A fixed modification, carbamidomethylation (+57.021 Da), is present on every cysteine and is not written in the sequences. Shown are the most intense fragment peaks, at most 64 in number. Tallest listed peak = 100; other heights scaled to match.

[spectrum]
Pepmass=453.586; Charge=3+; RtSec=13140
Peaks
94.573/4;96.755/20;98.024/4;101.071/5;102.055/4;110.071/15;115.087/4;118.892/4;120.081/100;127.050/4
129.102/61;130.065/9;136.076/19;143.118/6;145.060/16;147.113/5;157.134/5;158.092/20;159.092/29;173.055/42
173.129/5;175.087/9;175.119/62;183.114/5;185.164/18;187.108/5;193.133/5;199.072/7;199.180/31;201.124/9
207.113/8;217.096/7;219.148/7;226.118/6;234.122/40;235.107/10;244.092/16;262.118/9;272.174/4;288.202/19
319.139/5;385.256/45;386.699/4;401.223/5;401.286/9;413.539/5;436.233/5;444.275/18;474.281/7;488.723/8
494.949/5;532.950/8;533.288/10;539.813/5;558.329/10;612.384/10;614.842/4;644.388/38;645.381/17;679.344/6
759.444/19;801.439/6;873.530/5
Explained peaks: imm. F = 120.081; y1 = 175.119; y3 = 385.256; b2 = 173.055; internal FN-CO = 234.122; y1-NH3 = 158.092; y2 = 288.202; y6 = 759.444; y7 2+ = 444.275; b3 = 244.092; a2 = 145.060; y9 2+ = 558.329; y5 = 612.384; internal FN = 262.118; y3 2+ = 193.133
Top candidate: DGALDKFNLPIR
ID confidence: 0.99
Other possibilities: -
Calculated monoisotopic mass: 1357.7354 Da; Share of listed intensity explained: 47%; Bond coverage: 8 of 11; Protein match: Chorein N-terminal domain-containing protein (TRIADDRAFT_21612, B3RNS2); Residues: 45-56; Precursor neutral mass: 1357.736 Da

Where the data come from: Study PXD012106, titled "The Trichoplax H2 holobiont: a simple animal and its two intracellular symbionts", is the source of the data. In terms of species, the sample is from Trichoplax sp. H2. Conditions of this sample: material: whole animals. The protease here was trypsin. MS/MS on Q Exactive, fragmentation by HCD.